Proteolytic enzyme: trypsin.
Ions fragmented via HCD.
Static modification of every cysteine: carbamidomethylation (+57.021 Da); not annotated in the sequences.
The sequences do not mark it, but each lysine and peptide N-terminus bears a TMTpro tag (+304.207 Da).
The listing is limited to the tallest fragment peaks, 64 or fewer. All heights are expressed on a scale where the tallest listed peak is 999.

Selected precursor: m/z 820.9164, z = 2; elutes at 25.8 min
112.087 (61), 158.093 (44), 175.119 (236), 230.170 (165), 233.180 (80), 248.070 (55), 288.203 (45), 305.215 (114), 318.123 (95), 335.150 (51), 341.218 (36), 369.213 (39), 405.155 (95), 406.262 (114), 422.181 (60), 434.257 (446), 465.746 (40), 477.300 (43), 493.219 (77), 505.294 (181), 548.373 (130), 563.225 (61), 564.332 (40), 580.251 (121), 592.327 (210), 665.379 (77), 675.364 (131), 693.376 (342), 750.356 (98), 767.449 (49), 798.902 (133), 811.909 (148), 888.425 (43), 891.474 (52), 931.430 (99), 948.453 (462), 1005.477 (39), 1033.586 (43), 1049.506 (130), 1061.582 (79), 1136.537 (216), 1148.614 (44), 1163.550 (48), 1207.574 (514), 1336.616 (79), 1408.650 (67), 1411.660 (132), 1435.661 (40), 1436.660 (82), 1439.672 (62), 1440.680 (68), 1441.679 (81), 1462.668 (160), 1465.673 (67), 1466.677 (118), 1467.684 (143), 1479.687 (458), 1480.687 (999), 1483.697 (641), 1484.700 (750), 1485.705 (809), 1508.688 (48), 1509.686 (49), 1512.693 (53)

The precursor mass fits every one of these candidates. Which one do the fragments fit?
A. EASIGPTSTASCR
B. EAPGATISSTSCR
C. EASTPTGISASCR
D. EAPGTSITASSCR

Select C (EASTPTGISASCR).

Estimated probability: 99%
Ions assigned: 112.09 (immonium R-NH3) | 158.09 (y1-NH3) | 175.12 (y1) | 248.07 (int. SC) | 305.22 (tag ion) | 318.12 (y2-NH3) | 335.15 (y2) | 369.21 (int. PTGI) | 405.16 (y3-NH3) | 406.26 (a1) | 422.18 (y3) | 434.26 (b1) | 477.30 (a2) | 493.22 (y4) | 505.29 (b2) | 563.23 (y5-NH3) | 564.33 (a3) | 580.25 (y5) | 592.33 (b3) | 665.38 (a4) | 675.36 (b4-H2O) | 693.38 (b4) | 750.36 (y7) | 811.91 (p-H2O++) | 891.47 (b6) | 931.43 (y9-NH3) | 948.45 (y9) | 1033.59 (a8) | 1049.51 (y10) | 1061.58 (b8) | 1136.54 (y11) | 1148.61 (b9) | 1207.57 (y12)